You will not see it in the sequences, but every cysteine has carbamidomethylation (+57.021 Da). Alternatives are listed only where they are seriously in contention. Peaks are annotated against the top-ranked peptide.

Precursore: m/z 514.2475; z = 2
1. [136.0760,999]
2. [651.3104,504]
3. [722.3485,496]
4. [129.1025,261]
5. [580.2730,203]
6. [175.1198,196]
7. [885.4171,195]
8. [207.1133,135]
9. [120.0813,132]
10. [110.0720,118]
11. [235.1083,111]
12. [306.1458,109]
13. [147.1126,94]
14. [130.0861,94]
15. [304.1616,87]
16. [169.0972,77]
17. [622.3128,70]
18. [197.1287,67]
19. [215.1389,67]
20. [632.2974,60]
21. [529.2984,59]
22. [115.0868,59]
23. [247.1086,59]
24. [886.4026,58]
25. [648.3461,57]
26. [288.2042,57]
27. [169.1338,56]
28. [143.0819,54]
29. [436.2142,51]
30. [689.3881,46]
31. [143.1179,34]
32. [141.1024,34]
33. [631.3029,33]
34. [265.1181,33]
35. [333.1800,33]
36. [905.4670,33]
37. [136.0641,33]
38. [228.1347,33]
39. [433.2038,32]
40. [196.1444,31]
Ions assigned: 175.1198 -> y1 | 304.1616 -> y2 | 433.2038 -> y3 | 580.2730 -> y4 | 651.3104 -> y5 | 722.3485 -> y6 | 885.4171 -> y7 | 143.0819 -> b2 | 306.1458 -> b3 | 115.0868 -> a2 | 207.1133 -> internal AY-CO | 235.1083 -> internal AY | 120.0813 -> imm(F) | 136.0760 -> imm(Y)
Peptide candidates:
  AAYAAFEER - 0.99
Mods: none
Formula: C46H66N12O15
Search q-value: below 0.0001
Protein: DUF1014 domain-containing protein (BJF96_g3479, A0A2J8DKW5)
Organism: Verticillium dahliae
Neutral mass: 1026.480 Da

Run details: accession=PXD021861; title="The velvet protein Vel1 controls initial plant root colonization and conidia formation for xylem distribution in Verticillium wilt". Organism of origin: Verticillium dahliae JR2. Sample conditions: strain: JR2; material: mycelium; medium: potato dextrose medium; time: 72 h growth; extract: GFP-Trap affinity pull-down. Proteins were proteolysed with trypsin. Data acquired on Q Exactive HF. Charge deconvolution was applied to those fragments whose charge was readable.